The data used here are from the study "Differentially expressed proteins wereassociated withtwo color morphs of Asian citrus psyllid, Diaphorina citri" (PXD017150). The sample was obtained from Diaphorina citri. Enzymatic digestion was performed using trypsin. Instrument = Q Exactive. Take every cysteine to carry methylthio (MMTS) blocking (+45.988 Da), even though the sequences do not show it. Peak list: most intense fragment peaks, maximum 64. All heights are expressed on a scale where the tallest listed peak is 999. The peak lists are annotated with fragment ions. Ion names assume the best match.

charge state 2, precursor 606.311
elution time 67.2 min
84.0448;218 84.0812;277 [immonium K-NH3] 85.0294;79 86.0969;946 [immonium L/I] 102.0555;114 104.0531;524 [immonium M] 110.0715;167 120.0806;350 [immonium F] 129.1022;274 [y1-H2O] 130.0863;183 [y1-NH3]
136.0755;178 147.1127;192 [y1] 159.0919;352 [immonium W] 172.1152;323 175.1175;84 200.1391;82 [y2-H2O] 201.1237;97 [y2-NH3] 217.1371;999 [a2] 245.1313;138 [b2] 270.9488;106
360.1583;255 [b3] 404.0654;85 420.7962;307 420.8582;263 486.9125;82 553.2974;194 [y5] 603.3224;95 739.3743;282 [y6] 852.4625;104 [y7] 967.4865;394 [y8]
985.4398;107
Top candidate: MLDLWTSFAK
Estimated probability: 0.99
Modifications: none
Theoretical neutral mass: 1210.6056 Da
Intensity explained: 72%
Cleavages seen: 5 of 9
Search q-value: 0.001
Observed mass: 1210.607 Da
Order not fixed by the main ion series: M1-L2, T6-A9